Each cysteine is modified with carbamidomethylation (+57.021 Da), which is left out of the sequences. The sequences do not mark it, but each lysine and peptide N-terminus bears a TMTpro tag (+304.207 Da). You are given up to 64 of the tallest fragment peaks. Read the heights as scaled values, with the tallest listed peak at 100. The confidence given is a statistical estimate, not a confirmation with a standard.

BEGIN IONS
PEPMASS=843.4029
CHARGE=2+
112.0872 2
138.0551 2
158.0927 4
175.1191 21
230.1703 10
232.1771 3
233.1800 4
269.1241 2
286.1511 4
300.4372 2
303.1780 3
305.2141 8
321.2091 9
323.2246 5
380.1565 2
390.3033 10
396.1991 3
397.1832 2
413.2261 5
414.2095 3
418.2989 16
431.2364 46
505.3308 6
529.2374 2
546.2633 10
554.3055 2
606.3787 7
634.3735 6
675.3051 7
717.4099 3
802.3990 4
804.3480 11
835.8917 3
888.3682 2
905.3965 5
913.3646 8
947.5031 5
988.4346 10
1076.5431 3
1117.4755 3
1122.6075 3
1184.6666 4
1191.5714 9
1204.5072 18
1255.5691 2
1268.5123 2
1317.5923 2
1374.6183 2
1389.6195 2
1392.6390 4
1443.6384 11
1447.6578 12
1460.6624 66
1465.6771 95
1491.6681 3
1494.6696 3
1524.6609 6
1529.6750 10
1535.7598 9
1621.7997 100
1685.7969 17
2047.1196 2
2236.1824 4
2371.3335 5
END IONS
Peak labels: 175.12 [y1], 303.18 [y2], 431.24 [y3], 546.26 [y4], 675.31 [y5], 804.35 [y6], 905.40 [y7], 1268.51 [y10], 418.30 [b1], 505.33 [b2], 634.37 [b3], 1255.57 [b8], 158.09 [y1-NH3], 286.15 [y2-NH3], 413.23 [y3-H2O], 414.21 [y3-NH3], 529.24 [y4-NH3], 888.37 [y7-NH3], 988.43 [y8-CH4SO], 1117.48 [y9-CH4SO], 1204.51 [y10-CH4SO], 717.41 [b4-CH4SO], 947.50 [b6-CH4SO], 1076.54 [b7-CH4SO], 1191.57 [b8-CH4SO], 1494.67 [b10-NH3], 390.30 [a1], 606.38 [a3], 1685.80 [parent], 112.09 [imm(R-NH3)], 305.21 [cleaved tag]
Matches:
* LSEM(ox)TEQ(deam)DQQR - near certain
PTMs: oxidation on M4 and deamidation on Q7 | Formula: C61[13C]7H113N17[15N]2O28S | Share of listed intensity explained: 39% | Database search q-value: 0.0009

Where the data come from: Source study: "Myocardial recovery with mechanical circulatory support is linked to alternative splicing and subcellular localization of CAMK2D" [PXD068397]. Sample origin: Homo sapiens. The proteins underwent trypsin digestion. The peptides were measured on Q Exactive HF-X. Fragment peaks have been charge-reduced to 1+ wherever their charge could be determined.